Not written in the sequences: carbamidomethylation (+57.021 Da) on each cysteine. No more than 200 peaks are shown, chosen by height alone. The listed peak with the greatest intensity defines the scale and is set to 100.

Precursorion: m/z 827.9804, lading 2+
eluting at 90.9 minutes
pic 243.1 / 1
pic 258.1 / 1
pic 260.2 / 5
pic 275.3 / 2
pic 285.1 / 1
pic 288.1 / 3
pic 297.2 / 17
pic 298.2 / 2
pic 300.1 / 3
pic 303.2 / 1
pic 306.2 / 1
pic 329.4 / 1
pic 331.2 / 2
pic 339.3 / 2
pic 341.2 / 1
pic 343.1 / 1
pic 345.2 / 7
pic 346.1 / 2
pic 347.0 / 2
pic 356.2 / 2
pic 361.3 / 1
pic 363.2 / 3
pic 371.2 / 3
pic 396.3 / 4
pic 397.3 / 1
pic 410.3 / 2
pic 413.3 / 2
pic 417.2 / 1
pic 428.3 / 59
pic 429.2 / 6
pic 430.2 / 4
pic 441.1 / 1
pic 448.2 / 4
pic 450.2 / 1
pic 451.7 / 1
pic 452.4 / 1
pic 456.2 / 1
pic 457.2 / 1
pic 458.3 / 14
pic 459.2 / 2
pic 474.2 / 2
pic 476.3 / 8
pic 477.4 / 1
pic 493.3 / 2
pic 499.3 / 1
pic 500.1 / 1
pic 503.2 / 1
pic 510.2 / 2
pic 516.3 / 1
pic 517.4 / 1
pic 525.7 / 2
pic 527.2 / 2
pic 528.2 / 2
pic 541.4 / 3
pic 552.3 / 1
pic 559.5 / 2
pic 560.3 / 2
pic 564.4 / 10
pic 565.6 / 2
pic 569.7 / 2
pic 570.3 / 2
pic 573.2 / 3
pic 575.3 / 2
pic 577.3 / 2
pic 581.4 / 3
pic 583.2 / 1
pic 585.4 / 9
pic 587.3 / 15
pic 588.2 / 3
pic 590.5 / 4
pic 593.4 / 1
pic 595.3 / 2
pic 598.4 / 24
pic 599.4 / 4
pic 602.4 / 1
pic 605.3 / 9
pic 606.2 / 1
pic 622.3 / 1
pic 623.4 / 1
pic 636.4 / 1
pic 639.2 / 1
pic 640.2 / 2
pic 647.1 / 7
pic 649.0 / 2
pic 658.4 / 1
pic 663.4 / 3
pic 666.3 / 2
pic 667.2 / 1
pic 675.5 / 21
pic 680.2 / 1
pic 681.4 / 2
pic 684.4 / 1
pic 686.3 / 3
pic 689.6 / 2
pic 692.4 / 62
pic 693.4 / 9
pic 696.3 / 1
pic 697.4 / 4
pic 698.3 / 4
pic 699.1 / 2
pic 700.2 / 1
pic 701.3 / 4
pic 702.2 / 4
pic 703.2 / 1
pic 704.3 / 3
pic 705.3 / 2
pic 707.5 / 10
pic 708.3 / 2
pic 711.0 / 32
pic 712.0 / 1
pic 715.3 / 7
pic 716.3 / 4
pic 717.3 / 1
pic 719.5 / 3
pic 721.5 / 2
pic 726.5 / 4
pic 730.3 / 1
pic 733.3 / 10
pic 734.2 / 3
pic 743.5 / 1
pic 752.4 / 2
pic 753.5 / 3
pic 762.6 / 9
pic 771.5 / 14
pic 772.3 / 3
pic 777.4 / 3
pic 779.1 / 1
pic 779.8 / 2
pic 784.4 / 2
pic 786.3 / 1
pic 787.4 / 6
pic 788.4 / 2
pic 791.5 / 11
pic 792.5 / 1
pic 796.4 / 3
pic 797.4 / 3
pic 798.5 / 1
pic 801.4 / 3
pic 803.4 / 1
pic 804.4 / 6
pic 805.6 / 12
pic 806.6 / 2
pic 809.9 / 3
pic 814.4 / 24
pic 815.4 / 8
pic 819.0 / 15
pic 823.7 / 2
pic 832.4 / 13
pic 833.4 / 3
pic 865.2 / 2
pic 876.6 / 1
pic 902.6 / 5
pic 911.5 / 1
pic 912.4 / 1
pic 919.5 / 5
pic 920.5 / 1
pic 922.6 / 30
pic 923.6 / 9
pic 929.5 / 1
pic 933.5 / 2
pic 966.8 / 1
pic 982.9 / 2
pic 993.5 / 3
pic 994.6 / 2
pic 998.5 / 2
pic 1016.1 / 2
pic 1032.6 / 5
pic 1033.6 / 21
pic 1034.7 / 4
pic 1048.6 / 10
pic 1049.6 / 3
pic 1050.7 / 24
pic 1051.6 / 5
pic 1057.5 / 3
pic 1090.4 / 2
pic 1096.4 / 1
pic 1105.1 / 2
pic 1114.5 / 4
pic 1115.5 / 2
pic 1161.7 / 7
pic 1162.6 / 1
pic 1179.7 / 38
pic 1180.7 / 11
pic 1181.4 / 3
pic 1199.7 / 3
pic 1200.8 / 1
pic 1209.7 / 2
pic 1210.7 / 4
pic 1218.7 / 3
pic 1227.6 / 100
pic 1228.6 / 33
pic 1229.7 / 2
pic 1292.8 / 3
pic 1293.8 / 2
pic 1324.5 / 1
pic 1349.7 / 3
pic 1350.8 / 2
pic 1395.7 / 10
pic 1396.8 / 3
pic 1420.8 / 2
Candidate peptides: {"SFAGLEQVPKGLPAKL": "firm"}
Modified residues: none | Formula: C77H127N19O21 | Matched intensity: 60% | From protein: Monocyte differentiation antigen CD14 (CD14, P08571) | Location: 284-299 | Organism: Homo sapiens | Neutral mass: 1653.946 Da
Fragment assignments:
| m/z | ion |
|---|---|
| 1227.6 | b_12 |
| 428.3 | y_4 |
| 1179.7 | y_11 |
| 1228.6 | b_12 iso1 |
| 711.0 | y_14++ |
| 922.6 | y_9 |
| 1050.7 | y_10 |
| 598.4 | y_6 |
| 814.4 | b_8-H2O |
| 1033.6 | y_10-NH3 |
| 675.5 | y_13++ |
| 819.0 | p-H2O++ |
| 587.3 | b_6-H2O |
| 458.3 | b_5-H2O |
| 832.4 | b_8 |
| 1180.7 | y_11 iso1 |
| 1395.7 | b_14 |
| 733.3 | b_7 |
| 923.6 | y_9 iso1 |
| 605.3 | b_6 |
| 762.6 | b_15++ |
| 476.3 | b_5 |
| 345.2 | b_4-H2O |
| 1161.7 | y_11-H2O |
| 715.3 | b_7-H2O |
| 804.4 | a_8 |
| 429.2 | y_4 iso1 |
| 260.2 | y_2 |
| 1051.6 | y_10 iso1 |
| 1032.6 | y_10-H2O |
| 599.4 | y_6 iso1 |
| 1114.5 | b_11 |
| 448.2 | a_5 |
| 1210.7 | b_12-NH3 |
| 726.5 | y_7 |
| 1034.7 | y_10-NH3 iso1 |
| 288.1 | b_3-H2O |
| 1349.7 | y_13 |
| 1396.8 | b_14 iso1 |
| 734.2 | b_7 iso1 |
| 588.2 | b_6-H2O iso1 |
| 541.4 | y_5 |
| 1199.7 | a_12 |
| 1057.5 | b_10 |
| 1292.8 | y_12 |
| 833.4 | b_8 iso1 |
| 363.2 | b_4 |
| 1420.8 | y_14 |
| 1209.7 | b_12-H2O |
| 331.2 | y_3 |
| 459.2 | b_5-H2O iso1 |
| 1293.8 | y_12 iso1 |
| 1115.5 | b_11 iso1 |
| 1350.8 | y_13 iso1 |
| 1162.6 | y_11-H2O iso1 |
| 477.4 | b_5 iso1 |
| 606.2 | b_6 iso1 |

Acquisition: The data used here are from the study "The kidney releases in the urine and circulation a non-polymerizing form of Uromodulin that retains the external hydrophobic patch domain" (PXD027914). The material is from Homo sapiens. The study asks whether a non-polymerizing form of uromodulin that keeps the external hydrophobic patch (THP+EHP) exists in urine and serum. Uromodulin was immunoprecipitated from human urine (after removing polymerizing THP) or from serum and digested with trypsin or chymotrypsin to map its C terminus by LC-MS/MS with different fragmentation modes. Recorded for this sample: method: Orbitrap Fusion Lumos, chymotrypsin digest, CID. Digestion protease: chymotrypsin. Fragment ions were generated by CID. Fragment masses are of low resolution, good to about 0.5 m/z.